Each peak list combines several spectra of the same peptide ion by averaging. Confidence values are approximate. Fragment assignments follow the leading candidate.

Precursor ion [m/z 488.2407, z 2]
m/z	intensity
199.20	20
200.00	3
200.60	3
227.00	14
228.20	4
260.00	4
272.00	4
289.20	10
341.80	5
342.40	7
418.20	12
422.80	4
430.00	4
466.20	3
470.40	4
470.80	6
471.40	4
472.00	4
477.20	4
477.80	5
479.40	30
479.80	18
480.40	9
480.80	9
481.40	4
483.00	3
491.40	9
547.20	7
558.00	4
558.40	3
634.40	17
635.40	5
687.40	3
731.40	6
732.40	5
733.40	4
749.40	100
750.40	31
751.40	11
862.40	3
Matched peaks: 199.20 (a2), 227.00 (b2), 289.20 (y2), 342.40 (b3), 418.20 (y3), 479.40 (p-18^2+), 547.20 (y4), 558.40 (b5), 634.40 (y5), 635.40 (y5 13C), 687.40 (b6), 731.40 (y6-18), 749.40 (y6), 750.40 (y6 13C), 862.40 (y7)
Sequences that fit:
1. LLDSEENR | firm
Mods: none | Formula: C39H66N12O17 | Calculated mass: 974.4669 Da | Share of listed intensity explained: 67% | Backbone bonds with an ion: 6 of 7 | Order taken from the database: N7-R8

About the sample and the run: Organism: Danio rerio. Precursor fragmentation: CID. Fragment tolerance: 0.5 m/z.